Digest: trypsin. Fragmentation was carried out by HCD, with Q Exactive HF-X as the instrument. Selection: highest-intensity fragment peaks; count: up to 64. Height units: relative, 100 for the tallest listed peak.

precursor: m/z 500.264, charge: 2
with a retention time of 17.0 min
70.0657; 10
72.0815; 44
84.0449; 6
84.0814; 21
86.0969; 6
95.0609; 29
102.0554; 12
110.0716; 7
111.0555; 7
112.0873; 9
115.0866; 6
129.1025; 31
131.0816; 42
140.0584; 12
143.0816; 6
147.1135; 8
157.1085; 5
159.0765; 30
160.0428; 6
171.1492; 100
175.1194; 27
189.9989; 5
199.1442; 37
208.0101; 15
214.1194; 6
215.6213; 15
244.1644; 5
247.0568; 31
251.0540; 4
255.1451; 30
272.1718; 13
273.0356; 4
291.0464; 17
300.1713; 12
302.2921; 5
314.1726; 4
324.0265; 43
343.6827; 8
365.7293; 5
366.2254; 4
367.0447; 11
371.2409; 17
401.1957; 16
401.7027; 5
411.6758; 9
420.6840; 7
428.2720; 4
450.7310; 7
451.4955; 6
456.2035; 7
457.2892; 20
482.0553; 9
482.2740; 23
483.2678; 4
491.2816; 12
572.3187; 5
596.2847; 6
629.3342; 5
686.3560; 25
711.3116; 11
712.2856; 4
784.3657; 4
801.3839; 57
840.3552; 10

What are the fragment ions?
147.1135 -> y1, 244.1644 -> y2, 457.2892 -> y4, 572.3187 -> y5, 629.3342 -> y6, 686.3560 -> y7, 343.6827 -> y7^2, 801.3839 -> y8, 401.1957 -> y8^2, 450.7310 -> y9^2, 199.1442 -> b2, 314.1726 -> b3, 129.1025 -> y1-18, 784.3657 -> y8-17, 171.1492 -> a2, 70.0657 -> imm. P, 72.0815 -> imm. V, 84.0814 -> imm. K-17, 112.0873 -> imm. R-17

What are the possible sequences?
#1 VVDGGN(deam)GRPK (secure)

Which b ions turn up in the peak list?
b2 and b3.

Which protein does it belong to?
Molecular chaperones HSP70/HSC70, HSP70 superfamily (HSP, D7FNT3), residues 107 to 116.

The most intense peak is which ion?
m/z: 171.1492 | Ion: a2 | Description: the first 2 residues (VV), charge 1+, minus CO